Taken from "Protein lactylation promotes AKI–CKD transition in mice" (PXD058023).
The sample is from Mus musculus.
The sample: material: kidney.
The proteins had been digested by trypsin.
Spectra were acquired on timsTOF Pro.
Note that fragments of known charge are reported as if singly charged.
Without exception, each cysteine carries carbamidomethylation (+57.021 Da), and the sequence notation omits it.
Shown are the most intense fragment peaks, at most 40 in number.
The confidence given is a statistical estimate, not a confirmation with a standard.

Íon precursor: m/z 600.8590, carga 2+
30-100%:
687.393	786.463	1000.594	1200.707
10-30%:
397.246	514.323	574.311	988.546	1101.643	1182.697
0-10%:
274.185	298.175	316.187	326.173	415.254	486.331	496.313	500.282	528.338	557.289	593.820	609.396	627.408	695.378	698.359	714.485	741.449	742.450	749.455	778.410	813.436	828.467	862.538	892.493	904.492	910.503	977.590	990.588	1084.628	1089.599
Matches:
1. VTK[+86.0368]VLNWVR [0.90]
Modified residues: hydroxyisobutyrylation on K3 | Molecular formula: C56H93N15O14 | Calculated mass: 1199.7026 Da | Mass error: +0.7 ppm | Bond coverage: 7 of 8 | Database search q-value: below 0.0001 | From protein: Eukaryotic translation initiation factor 3 subunit A (Eif3a, P23116) | Location: 407-415 | Order not shown by the fragments: V8-R9
Matched peaks: 274.185 = y2; 574.311 = y4; 687.393 = y5; 786.463 = y6; 1000.594 = y7; 1101.643 = y8; 415.254 = b3; 514.323 = b4; 627.408 = b5; 741.449 = b6; 557.289 = y4-NH3; 397.246 = b3-H2O; 496.313 = b4-H2O; 609.396 = b5-H2O; 910.503 = b7-NH3; 486.331 = a4; 1200.707 = prec; 298.175 = int. TK[+86.0368]-H2O; 316.187 = int. TK[+86.0368]; 528.338 = int. TK[+86.0368]VL